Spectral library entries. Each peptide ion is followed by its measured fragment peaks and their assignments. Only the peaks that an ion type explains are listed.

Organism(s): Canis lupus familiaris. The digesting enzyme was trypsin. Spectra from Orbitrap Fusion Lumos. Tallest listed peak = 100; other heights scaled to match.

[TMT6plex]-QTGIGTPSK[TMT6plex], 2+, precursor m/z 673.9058
230.170 ... 100 = cleaved tag; 330.234 ... 28 = a1; 358.229 ... 64 = b1; 376.276 ... 32 = y1; 459.277 ... 18 = b2
516.299 ... 31 = b3; 560.362 ... 93 = y3; 601.390 ... 25 = a4; 629.385 ... 27 = b4; 686.408 ... 19 = b5
718.431 ... 49 = y5; 759.456 ... 9 = a6; 769.438 ... 7 = b6-H2O; 787.454 ... 40 = b6; 831.517 ... 9 = y6
888.539 ... 24 = y7; 989.583 ... 36 = y8
Confidence in the match: very strong, 99%

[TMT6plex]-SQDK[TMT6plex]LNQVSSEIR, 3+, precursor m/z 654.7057
175.119 ... 56 = y1; 230.170 ... 100 = cleaved tag; 271.176 ... 11 = y2-NH3; 288.203 ... 98 = y2; 317.202 ... 11 = b1
445.260 ... 9 = b2; 459.278 ... 15 = b4 2+; 504.278 ... 7 = y4; 515.819 ... 14 = b5 2+; 560.289 ... 51 = b3
591.310 ... 24 = y5; 648.703 ... 12 = p-H2O 3+; 690.380 ... 17 = y6; 759.434 ... 17 = y11 2+; 773.439 ... 15 = b10 2+
818.437 ... 7 = y7; 823.458 ... 10 = y12 2+; 932.484 ... 17 = y8; 1045.562 ... 11 = y9; 1144.673 ... 31 = b6
1244.739 ... 31 = a7; 1272.734 ... 49 = b7; 1371.800 ... 22 = b8; 1402.823 ... 49 = y10; 1440.816 ... 9 = b9-H2O
1458.837 ... 20 = b9; 1527.855 ... 28 = b10-H2O; 1646.912 ... 27 = a11; 1656.906 ... 13 = b11-H2O; 1674.910 ... 63 = b11
Confidence in the match: very strong, 99%